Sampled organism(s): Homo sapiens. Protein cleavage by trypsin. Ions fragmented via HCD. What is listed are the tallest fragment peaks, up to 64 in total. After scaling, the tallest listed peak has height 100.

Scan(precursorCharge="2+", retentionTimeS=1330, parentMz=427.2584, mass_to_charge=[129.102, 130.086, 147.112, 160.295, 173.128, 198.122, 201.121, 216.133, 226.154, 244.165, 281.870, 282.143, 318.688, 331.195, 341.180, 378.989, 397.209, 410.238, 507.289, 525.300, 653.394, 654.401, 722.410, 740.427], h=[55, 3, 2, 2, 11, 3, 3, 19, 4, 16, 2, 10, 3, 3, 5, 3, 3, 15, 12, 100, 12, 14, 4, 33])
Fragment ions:
147.112  y1
244.165  y2
331.195  y3
525.300  y5
653.394  y6
740.427  y7
201.121  b2
129.102  y1-H2O
130.086  y1-NH3
226.154  y2-H2O
410.238  y4-H2O
507.289  y5-H2O
318.688  y6-NH3++
722.410  y7-H2O
173.128  a2
198.122  internal SK-H2O
216.133  internal SK
282.143  internal PPS
Possible peptides: {"ISKPPSPK": "near certain"}
Molecular formula: C39H68N10O11 | Calculated mass: 852.5069 Da | Mass error: -5.4 ppm | Matched intensity: 91% | From protein: Tuftelin (TUFT1, Q9NNX1) | Species: Homo sapiens | Stretches of unproven order: none